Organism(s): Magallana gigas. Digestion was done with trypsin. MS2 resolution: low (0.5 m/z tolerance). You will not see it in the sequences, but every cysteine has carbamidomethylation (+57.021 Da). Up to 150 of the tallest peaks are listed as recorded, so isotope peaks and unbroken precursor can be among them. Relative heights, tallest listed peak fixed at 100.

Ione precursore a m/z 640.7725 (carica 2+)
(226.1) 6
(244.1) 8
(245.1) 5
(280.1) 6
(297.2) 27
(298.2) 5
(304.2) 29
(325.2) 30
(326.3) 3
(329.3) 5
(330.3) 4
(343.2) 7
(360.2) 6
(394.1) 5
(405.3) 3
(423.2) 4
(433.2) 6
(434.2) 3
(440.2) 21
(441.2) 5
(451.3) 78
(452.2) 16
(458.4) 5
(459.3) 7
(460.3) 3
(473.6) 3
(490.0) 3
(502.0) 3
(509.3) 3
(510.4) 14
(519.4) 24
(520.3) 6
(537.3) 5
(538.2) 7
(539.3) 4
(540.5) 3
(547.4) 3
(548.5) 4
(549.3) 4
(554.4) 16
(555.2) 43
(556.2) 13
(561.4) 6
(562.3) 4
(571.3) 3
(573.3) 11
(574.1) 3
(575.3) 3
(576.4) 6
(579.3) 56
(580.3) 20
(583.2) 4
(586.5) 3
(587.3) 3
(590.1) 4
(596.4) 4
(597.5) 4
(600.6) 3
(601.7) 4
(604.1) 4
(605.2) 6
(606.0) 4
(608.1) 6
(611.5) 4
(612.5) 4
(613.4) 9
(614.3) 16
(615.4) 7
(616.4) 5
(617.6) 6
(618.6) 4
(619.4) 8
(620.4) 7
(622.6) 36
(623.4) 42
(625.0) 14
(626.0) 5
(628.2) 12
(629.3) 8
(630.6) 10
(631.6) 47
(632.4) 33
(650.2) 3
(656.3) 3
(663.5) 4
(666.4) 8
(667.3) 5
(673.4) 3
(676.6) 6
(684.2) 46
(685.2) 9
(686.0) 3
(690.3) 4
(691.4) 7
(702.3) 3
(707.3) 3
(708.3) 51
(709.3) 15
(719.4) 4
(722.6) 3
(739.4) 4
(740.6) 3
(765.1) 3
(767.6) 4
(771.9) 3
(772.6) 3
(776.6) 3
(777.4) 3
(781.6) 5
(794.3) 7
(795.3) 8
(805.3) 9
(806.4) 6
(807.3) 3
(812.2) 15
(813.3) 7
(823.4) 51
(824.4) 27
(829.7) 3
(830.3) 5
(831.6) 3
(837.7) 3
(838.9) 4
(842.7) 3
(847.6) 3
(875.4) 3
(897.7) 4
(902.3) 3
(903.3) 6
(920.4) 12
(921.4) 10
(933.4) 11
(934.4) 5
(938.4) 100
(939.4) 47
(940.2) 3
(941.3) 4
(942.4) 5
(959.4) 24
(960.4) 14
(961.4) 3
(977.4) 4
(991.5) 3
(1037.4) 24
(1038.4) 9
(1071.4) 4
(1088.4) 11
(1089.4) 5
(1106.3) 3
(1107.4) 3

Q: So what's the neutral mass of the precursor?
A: That works out to 1279.530 Da: (m/z − 1.00728) × 2.

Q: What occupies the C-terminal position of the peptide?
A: R (arginine).

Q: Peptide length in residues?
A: It has 10 residues.

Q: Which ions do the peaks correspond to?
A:
- y7, 938.4
- y3, 451.3
- y4, 579.3
- y5, 708.3
- y6, 823.4
- parent-H2O++, 631.6
- y7 iso1, 939.4
- b6-H2O, 684.2
- b5-H2O, 555.2
- b3-H2O, 325.2
- y2, 304.2
- y6 iso1, 824.4
- y8, 1037.4
- b8-H2O, 959.4
- y8++, 519.4
- b4-H2O, 440.2
- y4 iso1, 580.3
- y3 iso1, 452.2
- b7-H2O, 812.2
- y5 iso1, 709.3
- y8-H2O++, 510.4
- y7-H2O, 920.4
- b5, 573.3
- b9-H2O, 1088.4
- y6-H2O, 805.3
- y8 iso1, 1038.4
- b2, 244.1
- b3, 343.2
- y3-H2O, 433.2
- b2-H2O, 226.1
- b7, 830.3
- y5-H2O, 690.3
- b8, 977.4
- b5 iso1, 574.1
- b6, 702.3

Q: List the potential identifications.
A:
* ENVDDEQFER (secure, 99%)

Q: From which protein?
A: Glutamate receptor-interacting protein 1 (CGI_10026499, K1S0N3), residues 971 to 980; it is shared, with other genes numbering 1.

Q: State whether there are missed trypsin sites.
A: Missed sites: 0.

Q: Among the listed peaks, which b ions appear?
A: b2, b3, b5, b6, b7 and b8.

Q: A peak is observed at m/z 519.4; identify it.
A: The peak at m/z 519.4 is the ion y8++, which here means the last 8 residues (VDDEQFER), charge 2+.